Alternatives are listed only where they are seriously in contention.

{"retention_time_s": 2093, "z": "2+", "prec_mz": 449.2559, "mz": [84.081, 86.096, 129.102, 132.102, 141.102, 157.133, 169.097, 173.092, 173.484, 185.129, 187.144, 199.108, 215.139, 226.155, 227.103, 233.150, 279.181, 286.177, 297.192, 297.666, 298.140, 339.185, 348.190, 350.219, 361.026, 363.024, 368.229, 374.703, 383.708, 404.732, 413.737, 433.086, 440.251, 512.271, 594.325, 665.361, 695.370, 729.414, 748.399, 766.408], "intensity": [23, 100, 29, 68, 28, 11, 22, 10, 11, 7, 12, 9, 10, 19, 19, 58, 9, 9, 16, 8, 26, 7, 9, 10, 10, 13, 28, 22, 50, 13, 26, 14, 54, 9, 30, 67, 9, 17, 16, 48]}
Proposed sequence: APKAPEATL
Posterior probability: 99%
Modifications: none
Elemental formula: C40H68N10O13
Theoretical neutral mass: 896.4967 Da
Precursor error: +0.6 ppm
Matched intensity: 86%
Backbone bonds with an ion: 7 of 8
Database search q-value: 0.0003
Source protein: Nuclear receptor subfamily 0 group B member 1 (NR0B1, P51843)
Residues: 93-101
Taxon: Homo sapiens
Residues the ladder does not order: P5-E6
Peaks accounted for:
84.081,immonium K-NH3
86.096,immonium L/I
132.102,y1
141.102,a2
169.097,b2
173.092,int(AT)
199.108,int(PE-CO)
215.139,y2-H2O
226.155,int(PK)
227.103,int(PE)
233.150,y2
279.181,b3-H2O
286.177,y3-H2O
297.192,b3
297.666,b6(2+)
298.140,int(APE)
350.219,b4-H2O
368.229,b4
374.703,b8-H2O(2+)
383.708,b8(2+)
404.732,y8-H2O(2+)
413.737,y8(2+)
440.251,precursor-H2O(2+)
512.271,y5-H2O
594.325,b6
665.361,b7
729.414,y7
748.399,b8-H2O
766.408,b8

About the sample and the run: Sample origin: Homo sapiens. Recorded for this sample: run type: fraction series; strain: SK-N-MC expressing HLA-A*02:01; material: cells; health: Ewing sarcoma; treatment: interferon gamma; dose: 100 IU/mL; time: 24 h; extract: HLA class I peptides (bb7.2 immunoprecipitation); fraction: 3. Protease: none. Recorded with HCD fragmentation (instrument: Orbitrap Fusion).